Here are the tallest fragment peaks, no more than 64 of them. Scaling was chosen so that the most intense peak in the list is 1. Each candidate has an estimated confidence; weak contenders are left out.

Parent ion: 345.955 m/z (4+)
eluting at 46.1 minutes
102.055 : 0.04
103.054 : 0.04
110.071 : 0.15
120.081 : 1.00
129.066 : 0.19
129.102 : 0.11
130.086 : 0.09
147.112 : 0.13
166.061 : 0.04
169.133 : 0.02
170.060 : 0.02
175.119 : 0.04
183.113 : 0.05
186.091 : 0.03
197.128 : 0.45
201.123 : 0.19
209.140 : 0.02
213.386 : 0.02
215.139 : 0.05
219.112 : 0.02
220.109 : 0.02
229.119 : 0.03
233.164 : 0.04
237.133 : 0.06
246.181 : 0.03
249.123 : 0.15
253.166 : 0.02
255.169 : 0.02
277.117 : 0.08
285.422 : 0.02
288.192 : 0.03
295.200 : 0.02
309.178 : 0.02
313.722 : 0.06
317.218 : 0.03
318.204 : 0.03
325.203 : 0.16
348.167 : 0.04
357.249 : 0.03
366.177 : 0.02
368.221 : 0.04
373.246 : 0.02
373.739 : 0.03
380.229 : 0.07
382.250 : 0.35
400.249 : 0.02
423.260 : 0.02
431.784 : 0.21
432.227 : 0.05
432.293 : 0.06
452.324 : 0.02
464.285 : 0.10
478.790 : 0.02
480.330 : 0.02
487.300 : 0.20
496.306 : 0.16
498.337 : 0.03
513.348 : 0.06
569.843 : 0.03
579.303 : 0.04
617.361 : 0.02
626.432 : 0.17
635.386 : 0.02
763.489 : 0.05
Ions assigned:
ion	m/z
y1 +K	147.11
y3 +PI	357.25
y4 +R	513.35
y5 +L	626.43
y5++	313.72
y6 +H	763.49
y6++	382.25
y6+++	255.17
y7++ +V	431.78
y7+++	288.19
y8++ +E	496.31
y9++ +F	569.84
y9+++	380.23
y9++++	285.42
y1-H2O	129.10
y1-NH3	130.09
y6-NH3++	373.74
y8-H2O++	487.30
a1	102.06
a2	215.14
EV-CO internal	201.12
VH-CO internal	209.14
EV internal	229.12
VH internal	237.13
FE-CO internal	249.12
FE internal	277.12
EVH-H2O internal	348.17
EVH internal	366.18
LRPI internal	480.33
Imm-H	110.07
Imm-F	120.08
Proposed peptides:
* EIFEVHLRPIK	99%
Calculated monoisotopic mass: 1379.7925 Da | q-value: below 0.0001 | Measured neutral mass: 1379.791 Da | Order not shown by the fragments: E1-I2, P9-I10

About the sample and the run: Sample source (organism): Maribacter sp. MAR_2009_72. Sample conditions: strain: MAR_2009_72 (DSM 29384); material: cells; medium: HaHa_100V with 0.3 g/L casamino acids; treatment: galactose; dose: 2 g/L; time: harvest at OD600 0.25. The proteins had been digested by trypsin. Instrument and fragmentation method: Q Exactive HF, HCD.